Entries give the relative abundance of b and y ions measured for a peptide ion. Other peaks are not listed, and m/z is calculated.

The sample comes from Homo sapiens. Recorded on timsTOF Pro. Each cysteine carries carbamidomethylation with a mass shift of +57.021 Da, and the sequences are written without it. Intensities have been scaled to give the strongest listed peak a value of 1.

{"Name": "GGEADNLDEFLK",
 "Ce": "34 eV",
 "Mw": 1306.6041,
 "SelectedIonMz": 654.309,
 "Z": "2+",
 "mz": [315.130,407.265,536.308,651.335,657.284,764.419,772.311,878.462,993.489,1064.526,1161.506,1193.568],
 "intensity": [0.763,0.447,0.772,0.710,0.754,0.851,0.623,1.000,0.675,0.316,0.693,0.605],
 "assignment": ["b4","y3","y4","y5","b7","y6","b8","y7","y8","y9","b11","y10"]}

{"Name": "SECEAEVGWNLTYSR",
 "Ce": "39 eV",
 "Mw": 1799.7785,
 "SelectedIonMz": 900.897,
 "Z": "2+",
 "mz": [425.214,506.155,526.262,577.192,639.346,706.235,753.389,805.303,862.325,939.468,996.490,1095.558,1224.601,1295.638,1424.680],
 "intensity": [0.546,0.369,0.589,0.503,0.589,0.503,1.000,0.837,0.815,0.142,0.815,0.794,0.496,0.652,0.454],
 "assignment": ["y3","b4","y4","b5","y5","b6","y6","b7","b8","y7","y8","y9","y10","y11","y12"]}

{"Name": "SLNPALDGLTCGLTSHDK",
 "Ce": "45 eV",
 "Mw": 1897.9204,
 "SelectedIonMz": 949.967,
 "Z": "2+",
 "mz": [315.166,399.199,486.231,596.340,1018.462],
 "intensity": [0.624,1.000,0.267,0.584,0.564],
 "assignment": ["b3","y3","y4","b6","y9"]}

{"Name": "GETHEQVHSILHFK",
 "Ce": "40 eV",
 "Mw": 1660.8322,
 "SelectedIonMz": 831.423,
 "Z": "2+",
 "mz": [294.181,425.178,431.240,544.324,554.221,657.408,682.279,744.440,781.348,881.499,918.406,980.568,1005.438,1108.626,1118.522,1231.607,1237.669],
 "intensity": [0.804,1.000,0.667,0.931,0.882,0.569,0.755,0.794,0.745,0.686,0.392,0.726,0.921,0.726,0.441,0.951,0.490],
 "assignment": ["y2","b4","y3","y4","b5","y5","b6","y6","b7","y7","b8","y8","b9","y9","b10","b11","y10"]}

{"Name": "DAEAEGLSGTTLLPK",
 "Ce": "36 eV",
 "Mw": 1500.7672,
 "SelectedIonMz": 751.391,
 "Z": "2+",
 "mz": [357.250,387.151,516.194,573.215,729.451,816.483,986.588,1115.631],
 "intensity": [0.575,1.000,0.515,0.478,0.522,0.604,0.157,0.224],
 "assignment": ["y3","b4","b5","b6","y7","y8","y10","y11"]}

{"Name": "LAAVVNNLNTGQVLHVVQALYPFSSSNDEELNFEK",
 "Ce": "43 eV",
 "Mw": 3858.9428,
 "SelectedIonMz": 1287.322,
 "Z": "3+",
 "mz": [355.234,454.302,537.267,568.345,821.865,909.515,959.939,1059.487,1642.723],
 "intensity": [1.000,0.706,0.375,0.679,0.866,0.536,0.679,0.616,0.348],
 "assignment": ["b4","b5","y4","b6","y14(2+)","b9","y16(2+)","y18(2+)","y14"]}

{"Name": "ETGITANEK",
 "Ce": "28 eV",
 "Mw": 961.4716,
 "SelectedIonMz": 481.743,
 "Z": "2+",
 "mz": [288.119,390.198,461.235,562.283,675.367,687.331,732.389,833.436],
 "intensity": [1.000,0.792,0.685,0.762,0.777,0.438,0.485,0.269],
 "assignment": ["b3","y3","y4","y5","y6","b7","y7","y8"]}

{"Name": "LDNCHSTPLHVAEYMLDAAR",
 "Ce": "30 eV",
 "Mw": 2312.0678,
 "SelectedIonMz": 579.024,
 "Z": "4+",
 "mz": [246.156,432.220,520.247,545.304,588.267,637.801,640.251,673.320,676.345,737.841,743.380,819.372,828.331,839.408,884.893,925.383,968.451,1038.467,1039.488],
 "intensity": [0.346,0.742,0.681,1.000,0.588,0.923,0.253,0.505,0.588,0.852,0.775,0.544,0.604,0.148,0.269,0.450,0.583,0.527,0.374],
 "assignment": ["y2","y4","y9(2+)","y5","b10(2+)","b11(2+)","b5","b12(2+)","y6","b13(2+)","y13(2+)","b14(2+)","b7","y7","b15(2+)","b8","y8","b9","y9"]}

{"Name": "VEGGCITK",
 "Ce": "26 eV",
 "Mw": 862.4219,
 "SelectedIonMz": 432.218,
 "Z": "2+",
 "mz": [229.118,248.160,361.245,521.275,578.297,635.318,764.361],
 "intensity": [0.087,0.082,0.325,0.175,0.155,0.625,1.000],
 "assignment": ["b2","y2","y3","y4","y5","y6","y7"]}

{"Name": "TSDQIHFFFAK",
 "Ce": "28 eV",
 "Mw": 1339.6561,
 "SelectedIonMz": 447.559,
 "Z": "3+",
 "mz": [365.218,415.196,432.173,455.253,512.287,620.311,659.355,682.315,796.414,909.498,976.452],
 "intensity": [0.395,0.111,0.270,0.384,1.000,0.958,0.256,0.426,0.197,0.263,0.211],
 "assignment": ["y3","b7(2+)","b4","y7(2+)","y4","y10(2+)","y5","b6","y6","y7","b8"]}

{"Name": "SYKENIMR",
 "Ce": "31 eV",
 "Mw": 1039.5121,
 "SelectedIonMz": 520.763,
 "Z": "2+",
 "mz": [306.159,508.240,533.286,662.329,735.367,790.424,866.408,953.487],
 "intensity": [0.363,0.539,0.734,1.000,0.043,0.480,0.215,0.516],
 "assignment": ["y2","b4","y4","y5","b6","y6","b7","y7"]}

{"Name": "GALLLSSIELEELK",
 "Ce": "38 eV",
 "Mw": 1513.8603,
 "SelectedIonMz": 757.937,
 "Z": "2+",
 "mz": [355.234,389.239,468.318,518.282,555.350,760.409,873.493,960.525,1047.557,1160.641],
 "intensity": [0.625,0.789,0.766,0.820,0.562,0.742,0.414,1.000,0.367,0.477],
 "assignment": ["b4","y3","b5","y4","b6","y6","y7","y8","y9","y10"]}